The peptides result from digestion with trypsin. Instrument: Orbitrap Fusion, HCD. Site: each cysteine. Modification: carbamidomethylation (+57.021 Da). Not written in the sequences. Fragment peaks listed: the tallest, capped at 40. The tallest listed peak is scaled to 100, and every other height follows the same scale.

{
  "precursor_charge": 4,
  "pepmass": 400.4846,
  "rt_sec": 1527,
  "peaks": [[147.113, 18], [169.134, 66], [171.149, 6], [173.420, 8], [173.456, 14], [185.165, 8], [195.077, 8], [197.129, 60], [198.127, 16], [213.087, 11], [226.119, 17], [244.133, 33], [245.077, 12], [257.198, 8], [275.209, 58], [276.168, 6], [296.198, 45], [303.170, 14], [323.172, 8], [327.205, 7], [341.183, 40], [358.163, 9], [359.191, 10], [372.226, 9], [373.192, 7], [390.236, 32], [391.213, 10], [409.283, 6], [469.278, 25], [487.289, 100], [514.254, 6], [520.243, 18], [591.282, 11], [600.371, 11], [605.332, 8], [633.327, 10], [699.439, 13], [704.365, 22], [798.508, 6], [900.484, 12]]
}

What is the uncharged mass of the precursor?
Evaluating 4 × (m/z − 1.00728) gives 1597.909 Da.

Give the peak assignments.
487.29  y4
275.21  y2
296.20  int. PVV
341.18  int. PN(deam)K
390.24  y3
469.28  y4-H2O
704.37  b6
147.11  y1
520.24  b4
699.44  y6
900.48  b8
600.37  y5
633.33  b5
372.23  y3-H2O
358.16  int. DEI
257.20  y2-H2O
605.33  a5
373.19  b3-H2O
798.51  y7
409.28  int. PVVI
276.17  b2

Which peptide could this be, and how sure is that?
FKDEIAPVVIPN(deam)KK (99%)

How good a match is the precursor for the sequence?
Using the theoretical m/z of 400.4843, one obtains an error of +0.8 ppm.

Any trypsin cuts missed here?
2 (after K2 and K13).

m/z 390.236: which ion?
m/z 390.236 is labelled y3, which refers to the last 3 residues (NKK), charge 1+.